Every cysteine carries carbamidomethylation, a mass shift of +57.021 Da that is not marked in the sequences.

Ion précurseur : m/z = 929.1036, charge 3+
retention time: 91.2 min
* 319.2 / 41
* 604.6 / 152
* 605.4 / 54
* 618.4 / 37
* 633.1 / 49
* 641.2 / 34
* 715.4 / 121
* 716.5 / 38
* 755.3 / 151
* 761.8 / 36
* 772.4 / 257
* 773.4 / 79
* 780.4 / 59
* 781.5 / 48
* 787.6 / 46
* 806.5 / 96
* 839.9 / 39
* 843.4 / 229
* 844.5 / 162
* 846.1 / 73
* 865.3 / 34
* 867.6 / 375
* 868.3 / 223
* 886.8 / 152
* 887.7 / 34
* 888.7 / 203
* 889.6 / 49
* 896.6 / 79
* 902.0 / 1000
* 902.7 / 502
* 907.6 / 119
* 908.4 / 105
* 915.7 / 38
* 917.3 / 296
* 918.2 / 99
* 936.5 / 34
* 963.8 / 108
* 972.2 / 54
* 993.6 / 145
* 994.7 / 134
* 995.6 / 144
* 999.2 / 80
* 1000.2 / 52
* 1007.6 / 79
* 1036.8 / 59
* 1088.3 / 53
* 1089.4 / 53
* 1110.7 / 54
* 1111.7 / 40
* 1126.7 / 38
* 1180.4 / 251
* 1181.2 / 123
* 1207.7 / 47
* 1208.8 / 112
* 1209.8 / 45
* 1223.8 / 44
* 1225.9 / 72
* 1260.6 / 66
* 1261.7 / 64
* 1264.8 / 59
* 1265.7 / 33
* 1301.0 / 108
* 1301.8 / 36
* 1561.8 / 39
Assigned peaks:
- 867.6: y(28)^3
- 917.3: y(20)^2
- 772.4: y(8)
- 1180.4: y(25)^2
- 843.4: y(9)
- 888.7: y(19)^2
- 886.8: y(29)^3 or b(19)^2
- 604.6: y(13)^2
- 755.3: y(8)-17 or y(16)^2
- 993.6: b(11)-17
- 715.4: y(7)
- 1208.8: y(26)^2
- 1301.0: y(28)^2
- 806.5: y(26)^3
- 773.4: y(8) 13C
- 1007.6: b(22)^2
- 1260.6: b(14)-17
- 1261.7: b(14)-17 13C
- 780.4: b(9)-17
- 1264.8: y(14)
- 1110.7: y(12)
- 972.2: b(21)^2
- 1088.3: y(23)^2
- 1207.7: y(13)
- 319.2: y(3)
- 1111.7: y(12) 13C
- 839.9: y(18)^2
- 716.5: y(7) 13C
- 915.7: b(20)^2
- 618.4: y(6)
- 936.5: b(10)-17
- 1265.7: y(14) 13C
Putative IDs:
1. QGPSGPSGERGPP(ox)GPM(ox)GPPGLAGPP(ox)GESGR, probability 30%
2. QGPSGPSGERGPP(ox)GP(ox)MGPPGLAGPP(ox)GESGR, probability 25%
3. QGPSGPSGERGPP(ox)GPMGPP(ox)GLAGPP(ox)GESGR, probability 5%
4. QGPSGPSGERGPPGP(ox)M(ox)GPPGLAGPP(ox)GESGR, probability 5%
Localization is not certain.
Neutral mass: 2784.289 Da

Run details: Source organism: Sus scrofa domesticus. Recorded for this sample: material: decellularized breast fatty tissue extracellular matrix. Protease used: trypsin. The peptides were measured on LTQ Orbitrap Elite. MS2 resolution: low (0.5 m/z tolerance).